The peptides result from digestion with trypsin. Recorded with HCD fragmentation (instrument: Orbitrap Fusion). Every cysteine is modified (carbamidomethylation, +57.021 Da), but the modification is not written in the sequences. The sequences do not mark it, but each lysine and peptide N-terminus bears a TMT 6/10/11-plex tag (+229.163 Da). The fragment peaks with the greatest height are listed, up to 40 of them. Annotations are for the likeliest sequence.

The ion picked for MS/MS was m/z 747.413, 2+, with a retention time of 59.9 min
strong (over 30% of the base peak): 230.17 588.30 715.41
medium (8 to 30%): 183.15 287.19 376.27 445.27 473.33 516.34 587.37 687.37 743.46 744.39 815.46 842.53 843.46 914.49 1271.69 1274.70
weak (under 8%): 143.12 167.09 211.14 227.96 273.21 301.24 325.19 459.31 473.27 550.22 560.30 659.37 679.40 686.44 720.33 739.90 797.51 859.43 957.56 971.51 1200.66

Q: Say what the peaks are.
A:
- 230.17: whole tag
- 287.19: b1
- 376.27: y1
- 445.27: a2
- 459.31: y2-CH4SO
- 473.27: b2
- 516.34: y3-CH4SO
- 560.30: a3
- 587.37: y4-CH4SO
- 588.30: b3
- 659.37: a4
- 686.44: y5-CH4SO
- 687.37: b4
- 715.41: precursor-CH4SO 2+
- 743.46: y6-CH4SO
- 744.39: b5
- 815.46: a6
- 842.53: y7-CH4SO
- 843.46: b6
- 914.49: b7
- 957.56: y8-CH4SO
- 971.51: b8

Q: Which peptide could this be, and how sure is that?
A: GWDVGVAGM[+15.9949]K
Assignment confidence: 99%

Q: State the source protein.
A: 39 kDa FK506-binding nuclear protein (Fkbp39, P54397), residues 308 to 317.

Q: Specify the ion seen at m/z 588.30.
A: The peak at m/z 588.30 is the ion b3, which here means the first 3 residues (GWD), charge 1+.

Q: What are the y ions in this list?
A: y1.